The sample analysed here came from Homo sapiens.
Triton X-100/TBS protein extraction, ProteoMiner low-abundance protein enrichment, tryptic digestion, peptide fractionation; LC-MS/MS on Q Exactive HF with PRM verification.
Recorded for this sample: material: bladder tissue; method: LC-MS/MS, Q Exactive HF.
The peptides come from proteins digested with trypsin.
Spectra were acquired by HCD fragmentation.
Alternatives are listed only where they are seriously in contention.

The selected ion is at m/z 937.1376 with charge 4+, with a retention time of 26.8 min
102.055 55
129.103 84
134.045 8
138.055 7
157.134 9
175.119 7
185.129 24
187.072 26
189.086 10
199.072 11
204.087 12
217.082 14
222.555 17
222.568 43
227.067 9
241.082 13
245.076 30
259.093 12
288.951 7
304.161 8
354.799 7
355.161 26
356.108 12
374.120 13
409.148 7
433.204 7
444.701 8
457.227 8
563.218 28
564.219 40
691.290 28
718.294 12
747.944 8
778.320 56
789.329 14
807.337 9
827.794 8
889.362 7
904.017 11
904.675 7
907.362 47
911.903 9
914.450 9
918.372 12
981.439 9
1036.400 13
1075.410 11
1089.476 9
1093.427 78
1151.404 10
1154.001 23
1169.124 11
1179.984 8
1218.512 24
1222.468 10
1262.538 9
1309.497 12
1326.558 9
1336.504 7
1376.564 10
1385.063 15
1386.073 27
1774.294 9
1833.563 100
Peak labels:
1093.43,y9
778.32,y6
102.06,immonium E
907.36,y7
691.29,y5
1218.51,b22++
1154.00,b21++
1036.40,y8
1309.50,y11
1075.41,y9-H2O
1222.47,y10
1326.56,b24++
1089.48,b20++
981.44,b18++
304.16,y2
889.36,y7-H2O
433.20,y3
175.12,y1
Peptide: LKGAEDKSEEGEDNRSSESEEESEGEESEEEER as its M+1 isotope, 0.90
Calculated monoisotopic mass: 3743.5162 Da | Stretches of unproven order: L1-E18, S19-E20